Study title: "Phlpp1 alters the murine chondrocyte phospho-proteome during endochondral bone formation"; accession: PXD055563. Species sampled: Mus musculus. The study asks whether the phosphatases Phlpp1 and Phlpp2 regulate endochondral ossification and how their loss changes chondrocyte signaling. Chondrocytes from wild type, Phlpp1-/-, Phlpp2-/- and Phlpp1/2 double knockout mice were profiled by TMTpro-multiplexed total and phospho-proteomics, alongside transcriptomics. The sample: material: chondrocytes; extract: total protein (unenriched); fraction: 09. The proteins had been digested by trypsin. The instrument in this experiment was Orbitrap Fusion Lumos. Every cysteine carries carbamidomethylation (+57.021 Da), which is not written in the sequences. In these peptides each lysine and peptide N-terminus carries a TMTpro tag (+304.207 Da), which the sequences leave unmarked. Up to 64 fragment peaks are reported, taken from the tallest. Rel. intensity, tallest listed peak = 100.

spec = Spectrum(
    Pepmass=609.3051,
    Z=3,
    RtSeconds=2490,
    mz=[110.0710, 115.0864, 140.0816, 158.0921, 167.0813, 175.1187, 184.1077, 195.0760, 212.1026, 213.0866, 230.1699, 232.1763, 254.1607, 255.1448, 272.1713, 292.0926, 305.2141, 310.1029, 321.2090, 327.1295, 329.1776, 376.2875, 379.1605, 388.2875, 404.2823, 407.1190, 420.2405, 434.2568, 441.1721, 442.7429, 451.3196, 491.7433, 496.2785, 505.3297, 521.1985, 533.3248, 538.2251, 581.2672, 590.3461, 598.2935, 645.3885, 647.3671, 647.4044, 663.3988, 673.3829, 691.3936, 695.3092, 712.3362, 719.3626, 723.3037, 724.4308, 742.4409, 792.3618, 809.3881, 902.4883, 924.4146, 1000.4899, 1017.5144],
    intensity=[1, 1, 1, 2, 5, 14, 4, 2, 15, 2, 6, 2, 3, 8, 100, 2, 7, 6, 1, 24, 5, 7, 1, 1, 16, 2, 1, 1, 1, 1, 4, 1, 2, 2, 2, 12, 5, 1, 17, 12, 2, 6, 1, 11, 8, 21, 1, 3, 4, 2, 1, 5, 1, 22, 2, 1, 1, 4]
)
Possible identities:
1. VEGTPNDPNPNDPR | 99%
Elemental formula: C70[13C]7H121N21[15N]2O28
Calculated mass: 1824.8927 Da
Cleavages seen: 10 of 13
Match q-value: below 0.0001
Protein's organism: Mus musculus
Order not shown by the fragments: P5-N6, P10-D12
Peaks accounted for:
158.0921  y1-NH3
175.1187  y1
184.1077  int. PN-CO
212.1026  int. PN
213.0866  int. DP
254.1607  y2-H2O
255.1448  y2-NH3
272.1713  y2
305.2141  cleaved tag
327.1295  int. PND
376.2875  a1
404.2823  b1
441.1721  int. NDPN
505.3297  a2
533.3248  b2
538.2251  int. PNDPN
581.2672  y5-NH3
590.3461  b3
598.2935  y5
663.3988  a4
673.3829  b4-H2O
691.3936  b4
695.3092  y6-NH3
712.3362  y6
792.3618  y7-NH3
809.3881  y7
902.4883  b6
924.4146  y8
1000.4899  b7-NH3
1017.5144  b7